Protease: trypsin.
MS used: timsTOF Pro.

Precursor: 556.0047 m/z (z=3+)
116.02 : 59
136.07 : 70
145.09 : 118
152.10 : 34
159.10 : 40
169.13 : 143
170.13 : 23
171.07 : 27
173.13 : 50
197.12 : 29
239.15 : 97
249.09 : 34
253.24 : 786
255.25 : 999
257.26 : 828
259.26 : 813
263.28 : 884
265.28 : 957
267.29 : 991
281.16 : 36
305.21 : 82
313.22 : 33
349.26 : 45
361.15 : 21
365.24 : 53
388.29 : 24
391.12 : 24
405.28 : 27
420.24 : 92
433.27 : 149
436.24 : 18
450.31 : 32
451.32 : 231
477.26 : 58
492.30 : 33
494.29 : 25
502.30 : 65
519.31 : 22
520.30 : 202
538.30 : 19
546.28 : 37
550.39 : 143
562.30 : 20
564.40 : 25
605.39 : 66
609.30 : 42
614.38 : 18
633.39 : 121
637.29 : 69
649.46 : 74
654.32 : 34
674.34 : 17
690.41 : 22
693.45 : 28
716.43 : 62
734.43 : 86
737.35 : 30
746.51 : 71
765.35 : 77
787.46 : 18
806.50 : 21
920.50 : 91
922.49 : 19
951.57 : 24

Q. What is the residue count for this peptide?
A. 10 amino acid residues.

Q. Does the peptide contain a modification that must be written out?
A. Yes. Present: a TMTpro tag on the N-terminus and a TMTpro tag on K10.

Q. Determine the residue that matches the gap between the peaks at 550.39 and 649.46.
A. Delta = 99.07; match: valine (V) (residue mass 99.07).

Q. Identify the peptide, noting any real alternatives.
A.
1) (tmtpro)-QSLTADPVVK(tmtpro), probability 0.99

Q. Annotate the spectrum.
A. 451.32 y1, 520.30 b2, 433.27 b1, 550.39 y2, 633.39 b3, 920.50 b6, 734.43 b4, 305.21 intact tag, 649.46 y3, 746.51 y4, 605.39 a3, 502.30 b2-H2O, 716.43 b4-H2O, 365.24 y4-NH3^2, 405.28 a1, 787.46 b5-H2O

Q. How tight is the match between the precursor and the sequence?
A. The error is -2.1 ppm, given a calculated m/z of 556.0059.

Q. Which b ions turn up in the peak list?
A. b1, b2, b3, b4 and b6.

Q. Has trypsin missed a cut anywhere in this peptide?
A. The peptide contains none.

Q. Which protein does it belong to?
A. Heat shock 70 kDa protein 4 (Hspa4, A0A9J7JVZ4), residues 755 to 764 (other genes whose proteins hold it: 3).